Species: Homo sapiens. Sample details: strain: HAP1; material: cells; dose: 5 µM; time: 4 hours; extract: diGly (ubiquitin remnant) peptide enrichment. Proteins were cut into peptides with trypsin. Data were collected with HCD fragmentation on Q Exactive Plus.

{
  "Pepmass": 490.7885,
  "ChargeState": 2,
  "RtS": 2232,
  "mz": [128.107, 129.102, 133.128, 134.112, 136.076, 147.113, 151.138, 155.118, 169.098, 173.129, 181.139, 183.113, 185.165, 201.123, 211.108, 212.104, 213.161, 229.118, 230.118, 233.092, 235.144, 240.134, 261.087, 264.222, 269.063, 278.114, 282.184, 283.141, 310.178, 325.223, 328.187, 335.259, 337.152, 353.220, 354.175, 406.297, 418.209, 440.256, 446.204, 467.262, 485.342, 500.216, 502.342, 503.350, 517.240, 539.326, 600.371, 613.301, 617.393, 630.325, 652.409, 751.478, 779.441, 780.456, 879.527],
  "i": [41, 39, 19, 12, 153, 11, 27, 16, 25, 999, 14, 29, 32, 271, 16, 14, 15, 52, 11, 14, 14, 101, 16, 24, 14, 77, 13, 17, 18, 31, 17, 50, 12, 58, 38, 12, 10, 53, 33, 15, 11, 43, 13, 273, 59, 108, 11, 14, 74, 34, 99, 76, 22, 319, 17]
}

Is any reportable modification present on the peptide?
Yes (a SILAC label on K9).

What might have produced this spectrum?
TVYNPAALK[Label:2H(4)] (prob. 0.99)

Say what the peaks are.
y1-H2O	133.128
y1-NH3	134.112
imm. Y	136.076
y1	151.138
PA internal	169.098
a2	173.129
b2-H2O	183.113
b2	201.123
NP internal	212.104
PAA internal	240.134
y2	264.222
YN internal	278.114
NPA internal	283.141
y3	335.259
PAAL internal	353.220
NPAA internal	354.175
y4	406.297
YNPA internal	446.204
y5	503.350
y6-NH3	600.371
y6	617.393
y7	780.456
y8	879.527

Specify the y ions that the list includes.
y1, y2, y3, y4, y5, y6, y7 and y8.

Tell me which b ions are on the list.
b2.

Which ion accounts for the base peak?
Peak m/z 173.129 -> a2: the first 2 residues (TV), charge 1+, minus CO.

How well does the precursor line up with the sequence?
Calc. m/z 490.7893, error -1.6 ppm.